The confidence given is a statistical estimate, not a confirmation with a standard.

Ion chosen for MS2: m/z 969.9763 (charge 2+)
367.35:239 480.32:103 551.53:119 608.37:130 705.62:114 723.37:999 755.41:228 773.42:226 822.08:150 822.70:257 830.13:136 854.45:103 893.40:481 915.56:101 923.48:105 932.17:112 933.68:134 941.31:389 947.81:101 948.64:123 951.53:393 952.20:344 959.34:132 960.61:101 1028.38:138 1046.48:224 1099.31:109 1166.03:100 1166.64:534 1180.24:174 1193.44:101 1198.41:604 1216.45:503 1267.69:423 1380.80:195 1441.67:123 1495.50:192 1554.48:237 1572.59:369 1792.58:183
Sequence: GDTAVDLTWSAVN[Deamidated]GAIGYK (0.98)
Matched intensity: 64%
Bonds covered: 12 of 18
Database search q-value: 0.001
Peak identities: 367.35: y3, 480.32: y4, 551.53: y5, 608.37: y6, 723.37: y7, 822.70: y8, 893.40: y9, 1166.64: y11, 1267.69: y12, 1380.80: y13, 1495.50: y14, 773.42: b8, 959.34: b9, 1046.48: b10, 1216.45: b12, 1572.59: b16, 755.41: b8-H2O, 1028.38: b10-H2O, 1099.31: b11-H2O, 1441.67: b15-H2O, 941.31: y18^2 or b9-H2O

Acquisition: The study covers Bathymodiolus thermophilus and Bathymodiolus azoricus. Digestion enzyme: trypsin. Fragment tolerance: 0.5 m/z.